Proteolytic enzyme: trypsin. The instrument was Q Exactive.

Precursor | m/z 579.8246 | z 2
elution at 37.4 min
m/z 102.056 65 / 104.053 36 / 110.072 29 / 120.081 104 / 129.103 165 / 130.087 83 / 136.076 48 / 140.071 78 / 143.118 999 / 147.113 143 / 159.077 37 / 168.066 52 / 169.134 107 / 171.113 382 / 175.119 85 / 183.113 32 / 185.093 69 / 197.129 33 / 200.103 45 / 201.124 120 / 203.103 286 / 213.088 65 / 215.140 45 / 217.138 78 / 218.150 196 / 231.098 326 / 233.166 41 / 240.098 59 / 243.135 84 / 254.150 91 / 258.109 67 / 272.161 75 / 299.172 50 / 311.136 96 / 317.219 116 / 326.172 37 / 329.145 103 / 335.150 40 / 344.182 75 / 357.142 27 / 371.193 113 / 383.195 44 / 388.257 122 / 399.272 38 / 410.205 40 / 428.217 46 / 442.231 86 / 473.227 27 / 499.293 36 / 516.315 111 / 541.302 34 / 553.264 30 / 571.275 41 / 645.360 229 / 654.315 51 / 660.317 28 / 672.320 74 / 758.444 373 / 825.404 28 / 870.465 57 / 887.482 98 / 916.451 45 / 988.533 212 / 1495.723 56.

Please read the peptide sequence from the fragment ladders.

Given a precursor m/z of 579.8246 and a charge of 2+, the neutral mass equals 1157.635 Da.

y ladder as read from the C-terminus, with water plus a proton (19.018) as the base:
y1 147.113: +128.095 = K
y2 218.150: +71.037 = A
y3 317.219: +99.069 = V
y4 388.257: +71.038 = A
y5 516.315: +128.058 = Q
y6 645.360: +129.045 = E
y7 758.444: +113.084 = L/I
y8 887.482: +129.038 = E
y9 988.533: +101.051 = T
From the last y ion to the intact peptide (MH+): 170.11 = a gap consistent with A + V, or G + L/I

b series from the N-terminal end, starting value H+ (1.007):
b2 171.113: +170.106 = a gap consistent with A + V, or G + L/I
b3 272.161: +101.048 = T

That gives [170.106 Da]TELEQAVAK; these steps do not settle the rest. Leu and Ile weigh the same, so both are written L.

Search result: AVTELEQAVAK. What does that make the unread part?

AV weighs 170.106, for the gap of 170.106.
Peptide mass: 1157.629 Da (calculated).

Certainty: confident, 99%
What each peak is:
Imm-E 102.056
y1-18 129.103
y1-17 130.087
a2 143.118
y1 147.113
b2 171.113
internal QA 200.103
y2-17 201.124
internal TE-28 203.103
internal TE-18 213.088
internal EL-28 215.140
y2 218.150
internal TE 231.098
internal EQ-18 240.098
internal EL 243.135
b3-18 254.150
internal EQ 258.109
b3 272.161
internal QAV 299.172
internal EQA-18 311.136
y3 317.219
internal TEL-18 326.172
internal EQA 329.145
internal TEL 344.182
internal LEQ 371.193
b4-18 383.195
y4 388.257
internal EQAV 428.217
internal LEQA 442.231
internal TELE 473.227
y5-17 499.293
y5 516.315
y6 645.360
y7 758.444
b8-17 825.404
y8-17 870.465
y8 887.482
y9 988.533